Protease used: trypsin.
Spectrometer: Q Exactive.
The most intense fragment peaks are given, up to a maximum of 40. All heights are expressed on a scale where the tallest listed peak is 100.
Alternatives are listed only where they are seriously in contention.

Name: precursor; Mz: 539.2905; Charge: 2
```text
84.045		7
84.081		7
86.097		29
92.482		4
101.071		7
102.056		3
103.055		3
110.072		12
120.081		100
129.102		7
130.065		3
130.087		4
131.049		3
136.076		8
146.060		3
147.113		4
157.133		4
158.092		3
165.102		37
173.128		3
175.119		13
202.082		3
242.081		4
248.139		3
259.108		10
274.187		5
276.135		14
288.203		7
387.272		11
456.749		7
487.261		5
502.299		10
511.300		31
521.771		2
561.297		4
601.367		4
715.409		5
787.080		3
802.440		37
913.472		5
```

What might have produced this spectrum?
FQSNVDIVR
Probability correct: 99%
Alternative assignments: none close

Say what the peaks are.
y1 (175.119), y2 (274.187), y3 (387.272), y4 (502.299), y5 (601.367), y6 (715.409), y7 (802.440), b2 (276.135), y1-NH3 (158.092), y8-NH3 (913.472), y8-H2O²⁺ (456.749), b2-NH3 (259.108), a2 (248.139), internal SN (202.082), immonium Q-NH3 (84.045), immonium L/I (86.097), immonium Q (101.071), immonium F (120.081)

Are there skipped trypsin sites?
No missed cleavages.

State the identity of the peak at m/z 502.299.
The peak at m/z 502.299 comes from y4, that is, the last 4 residues (DIVR), charge 1+.

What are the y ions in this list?
y1, y2, y3, y4, y5, y6 and y7.